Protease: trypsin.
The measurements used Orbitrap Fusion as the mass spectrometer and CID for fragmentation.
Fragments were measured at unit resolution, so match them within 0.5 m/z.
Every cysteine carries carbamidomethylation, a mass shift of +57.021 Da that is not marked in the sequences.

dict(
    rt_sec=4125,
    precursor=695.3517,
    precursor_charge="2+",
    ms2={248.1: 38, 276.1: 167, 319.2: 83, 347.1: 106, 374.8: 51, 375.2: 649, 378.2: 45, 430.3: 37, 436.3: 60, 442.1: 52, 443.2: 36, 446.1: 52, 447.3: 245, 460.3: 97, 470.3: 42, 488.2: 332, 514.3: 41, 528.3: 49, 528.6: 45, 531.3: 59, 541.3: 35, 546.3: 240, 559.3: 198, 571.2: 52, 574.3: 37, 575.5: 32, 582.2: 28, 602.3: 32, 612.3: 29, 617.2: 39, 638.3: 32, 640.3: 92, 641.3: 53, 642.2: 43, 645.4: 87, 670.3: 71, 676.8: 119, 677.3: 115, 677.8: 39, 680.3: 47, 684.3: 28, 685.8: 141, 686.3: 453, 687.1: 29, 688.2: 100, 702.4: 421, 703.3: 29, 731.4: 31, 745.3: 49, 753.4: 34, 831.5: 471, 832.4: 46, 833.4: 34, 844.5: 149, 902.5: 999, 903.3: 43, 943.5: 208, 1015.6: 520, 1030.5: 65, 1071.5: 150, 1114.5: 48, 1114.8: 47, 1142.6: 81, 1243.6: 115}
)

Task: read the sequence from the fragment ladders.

The precursor is at m/z 695.3517, its charge is 2+, and its neutral mass is 1388.689 Da.

y series, C-terminal residue first, counted from water plus a proton (19.018):
y? 319.2: +300.2 = possibly H + Y, or N + W (order not shown)
y? 447.3: +128.1 = K/Q
y? 546.3: +99.0 = V
y? 645.4: +99.1 = V
y? 702.4: +57.0 = G
y? 831.5: +129.1 = E
y? 902.5: +71.0 = A
y? 1015.6: +113.1 = L/I
The last y ion falls 374.1 short of MH+, which corresponds to a gap (residues unknown)

b ladder, starting at 1.007 for a proton, read from the N-terminus:
b2 276.1: +275.1 = possibly C(+57.02) + D, or F + K/Q, or K/Q + M(+15.99) (order not shown)
b3 375.2: +99.1 = V
b4 488.2: +113.0 = L/I
b5 559.3: +71.1 = A
b6 688.2: +128.9 = E
b7 745.3: +57.1 = G
b8 844.5: +99.2 = V
b9 943.5: +99.0 = V
b10 1071.5: +128.0 = K/Q
b11 1142.6: +71.1 = A
b12 1243.6: +101.0 = T
Gap from the last b ion to MH+ - H2O: 128.1 = K/Q

Together the steps give [gap 275.1]VLAEGVV(K/Q)AT(K/Q), with each open stretch written as its mass. Leu and Ile weigh the same, so both are written L.

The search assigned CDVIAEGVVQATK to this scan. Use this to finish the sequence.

C[+57.0215]D accounts for the 275.1 gap (calc. 275.058).
Its calculated mass is 1388.697 Da, and the precursor gives 1388.689.

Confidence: 0.99
Fragment matches: [(276.1, "b2"), (319.2, "y3"), (347.1, "a3"), (375.2, "b3"), (430.3, "y4-NH3"), (447.3, "y4"), (460.3, "a4"), (470.3, "b4-H2O"), (488.2, "b4"), (528.3, "y5-H2O"), (531.3, "a5"), (541.3, "b5-H2O"), (546.3, "y5"), (559.3, "b5"), (645.4, "y6"), (670.3, "b6-H2O"), (686.3, "parent-H2O 2+"), (688.2, "b6"), (702.4, "y7"), (703.3, "y7 iso1"), (745.3, "b7"), (831.5, "y8"), (832.4, "y8 iso1"), (844.5, "b8"), (902.5, "y9"), (943.5, "b9"), (1015.6, "y10"), (1071.5, "b10"), (1142.6, "b11"), (1243.6, "b12")]